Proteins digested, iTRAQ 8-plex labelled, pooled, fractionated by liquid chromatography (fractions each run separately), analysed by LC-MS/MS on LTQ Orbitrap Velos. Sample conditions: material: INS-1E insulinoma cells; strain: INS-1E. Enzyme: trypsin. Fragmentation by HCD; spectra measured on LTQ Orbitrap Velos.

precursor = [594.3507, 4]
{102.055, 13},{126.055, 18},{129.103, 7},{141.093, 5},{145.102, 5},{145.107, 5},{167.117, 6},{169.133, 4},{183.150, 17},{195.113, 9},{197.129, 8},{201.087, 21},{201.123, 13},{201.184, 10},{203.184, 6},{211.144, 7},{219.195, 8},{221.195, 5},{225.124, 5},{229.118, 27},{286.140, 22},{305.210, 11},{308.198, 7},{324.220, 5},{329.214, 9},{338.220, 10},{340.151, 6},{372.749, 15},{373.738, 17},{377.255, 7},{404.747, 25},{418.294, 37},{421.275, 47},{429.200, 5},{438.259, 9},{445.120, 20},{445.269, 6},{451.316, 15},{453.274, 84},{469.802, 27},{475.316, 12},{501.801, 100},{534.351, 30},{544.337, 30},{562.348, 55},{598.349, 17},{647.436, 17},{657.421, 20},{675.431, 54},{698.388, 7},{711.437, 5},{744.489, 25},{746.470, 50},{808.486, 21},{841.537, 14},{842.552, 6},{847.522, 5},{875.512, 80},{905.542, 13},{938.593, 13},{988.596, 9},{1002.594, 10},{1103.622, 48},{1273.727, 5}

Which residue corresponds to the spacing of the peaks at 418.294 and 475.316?
The difference is 57.022, which corresponds to glycine (G), residue mass 57.021.

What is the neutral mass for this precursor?
2373.374 Da, where the mass equals 4 times (m/z − 1.00728).

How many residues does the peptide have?
It has 17 residues.

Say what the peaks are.
ion	m/z
y6 2+	501.801
y5 2+	453.274
b6	875.512
b3	562.348
b4	675.431
b5	746.470
b8	1103.622
y5-CH4SO 2+	421.275
b1	418.294
b3-H2O	544.337
a3	534.351
int. ID	229.118
y6-CH4SO 2+	469.802
y4 2+	404.747
y4-CH4SO	744.489
int. DLG	286.140
int. AE	201.087
y4	808.486
b4-H2O	657.421
a4	647.436
int. PI-CO	183.150
y2	598.349
y1	451.316
y4-CH4SO 2+	372.749
y5-CH4SO	841.537
y5	905.542
y6-CH4SO	938.593
E immonium	102.055
int. SI	201.123
b2	475.316
cleaved tag	305.210
y6	1002.594
int. PP	195.113
b7	988.596
int. VP	197.129
int. PPI	308.198
int. PI	211.144
int. PP-CO	167.117
y5-CH4SO isotope	842.552
int. AEID	429.200
b10	1273.727
y3	711.437
a6	847.522
int. VP-CO	169.133

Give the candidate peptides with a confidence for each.
(+304.21)-LGSIAEIDLGVPPPIM(+15.99)K(+304.21), high

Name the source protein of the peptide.
Arsenite-resistance protein 2 (Srrt, A0A8I6AM26, Rattus norvegicus), residues 134 to 150; the same sequence is also encoded elsewhere (other genes: 1).

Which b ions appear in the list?
b1, b2, b3, b4, b5, b6, b7, b8 and b10.